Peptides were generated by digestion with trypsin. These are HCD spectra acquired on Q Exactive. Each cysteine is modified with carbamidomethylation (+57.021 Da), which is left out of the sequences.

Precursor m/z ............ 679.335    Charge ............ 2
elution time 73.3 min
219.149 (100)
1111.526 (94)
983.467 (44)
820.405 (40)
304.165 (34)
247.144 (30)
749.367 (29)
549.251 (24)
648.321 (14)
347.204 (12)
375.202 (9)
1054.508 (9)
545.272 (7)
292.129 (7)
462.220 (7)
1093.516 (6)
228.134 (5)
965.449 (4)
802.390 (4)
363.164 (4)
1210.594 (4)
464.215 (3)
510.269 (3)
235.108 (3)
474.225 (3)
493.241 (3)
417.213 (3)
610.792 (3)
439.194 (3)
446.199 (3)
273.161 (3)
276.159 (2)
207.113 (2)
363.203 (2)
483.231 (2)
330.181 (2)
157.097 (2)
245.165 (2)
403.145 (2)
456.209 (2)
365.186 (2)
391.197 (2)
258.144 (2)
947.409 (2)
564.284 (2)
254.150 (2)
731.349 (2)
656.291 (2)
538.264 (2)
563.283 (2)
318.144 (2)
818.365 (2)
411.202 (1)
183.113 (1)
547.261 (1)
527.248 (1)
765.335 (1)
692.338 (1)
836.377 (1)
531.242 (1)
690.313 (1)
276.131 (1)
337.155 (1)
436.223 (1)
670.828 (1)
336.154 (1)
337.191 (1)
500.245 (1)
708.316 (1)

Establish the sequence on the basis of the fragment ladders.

With m/z 679.335 and charge 2+, the precursor has a neutral mass of 1356.655 Da.

y ladder, starting at 19.018 for water plus a proton, read from the C-terminus:
y(n) 462.220: +443.202 = an unread stretch
y(n) 549.251: +87.031 = S
y(n) 648.321: +99.070 = V
y(n) 749.367: +101.046 = T
y(n) 820.405: +71.038 = A
y(n) 983.467: +163.062 = Y
y(n) 1054.508: +71.041 = A
y(n) 1111.526: +57.018 = G
y(n) 1210.594: +99.068 = V
Taking the last y ion from MH+ leaves 147.07 = F

Starting from a proton (1.007), the b series reads from the N-terminus:
b2 247.144: +246.137 = a gap that fits F + V (order open)
b3 304.165: +57.021 = G
b4 375.202: +71.037 = A
b5 538.264: +163.062 = Y

Putting the steps together: FVGAYATVS[443.202 Da]. This is not a full sequence.

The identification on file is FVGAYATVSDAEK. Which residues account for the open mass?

DAEK accounts for the 443.202 gap (calc. 443.202).
Its calculated mass is 1356.656 Da, and the precursor gives 1356.655.

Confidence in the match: 0.99
Peak assignments: 462.220 is y4, 549.251 is y5, 648.321 is y6, 749.367 is y7, 820.405 is y8, 983.467 is y9, 1054.508 is y10, 1111.526 is y11, 1210.594 is y12, 247.144 is b2, 304.165 is b3, 375.202 is b4, 538.264 is b5, 258.144 is y2-18, 531.242 is y5-18, 731.349 is y7-18, 802.390 is y8-18, 965.449 is y9-18, 483.231 is y9-18^2, 1093.516 is y11-18, 547.261 is y11-18^2, 692.338 is b7-18, 219.149 is a2, 510.269 is a5, 670.828 is parent-17^2, 157.097 is int. VG, 207.113 is int. AY-28, 228.134 is int. VGA, 235.108 is int. AY, 292.129 is int. GAY, 318.144 is int. YAT-18, 336.154 is int. YAT, 363.164 is int. GAYA, 391.197 is int. VGAY, 403.145 is int. SDAE